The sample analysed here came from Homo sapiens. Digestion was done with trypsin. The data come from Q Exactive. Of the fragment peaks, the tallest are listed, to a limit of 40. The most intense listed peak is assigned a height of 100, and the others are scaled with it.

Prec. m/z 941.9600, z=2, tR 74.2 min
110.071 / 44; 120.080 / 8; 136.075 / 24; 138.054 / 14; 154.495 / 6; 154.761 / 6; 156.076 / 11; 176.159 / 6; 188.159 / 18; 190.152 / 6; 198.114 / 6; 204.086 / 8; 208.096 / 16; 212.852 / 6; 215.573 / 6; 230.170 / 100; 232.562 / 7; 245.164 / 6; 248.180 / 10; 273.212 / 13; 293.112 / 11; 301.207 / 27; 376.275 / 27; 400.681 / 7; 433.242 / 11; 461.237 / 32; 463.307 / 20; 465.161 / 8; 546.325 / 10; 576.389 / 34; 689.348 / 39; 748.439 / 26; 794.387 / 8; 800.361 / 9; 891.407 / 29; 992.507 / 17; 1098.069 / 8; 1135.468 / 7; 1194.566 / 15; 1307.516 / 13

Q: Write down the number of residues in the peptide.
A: A total of 13 residues.

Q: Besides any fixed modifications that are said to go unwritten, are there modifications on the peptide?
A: Yes, it is modified: a TMT 6/10/11-plex tag on the N-terminus, carbamidomethylation on C2, deamidation on N6 and a TMT 6/10/11-plex tag on K13.

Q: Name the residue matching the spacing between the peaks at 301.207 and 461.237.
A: That is a gap of 160.030, so it matches cysteine (C) with carbamidomethylation (residue mass 160.031).

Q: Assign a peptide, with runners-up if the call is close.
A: {"(+229.16)-AC(+57.02)IDSN(+0.98)EDGDLSK(+229.16)": 0.99}

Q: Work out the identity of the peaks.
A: cleaved tag at 230.170; b4 at 689.348; y3 at 576.389; b2 at 461.237; b6 at 891.407; b1 at 301.207; y1 at 376.275; y5 at 748.439; y2 at 463.307; y7 at 992.507; y9 at 1194.566; a1 at 273.212; b10 at 1307.516; a2 at 433.242; a3 at 546.325; b8 at 1135.468

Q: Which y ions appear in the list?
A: y1, y2, y3, y5, y7 and y9.

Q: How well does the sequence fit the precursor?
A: The mass error is +1.2 ppm, as the calculated m/z is 941.9589.

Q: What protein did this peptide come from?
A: Tripeptidyl-peptidase 2 (TPP2, P29144), residues 208 to 220.

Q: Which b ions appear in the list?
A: b1, b2, b4, b6, b8 and b10.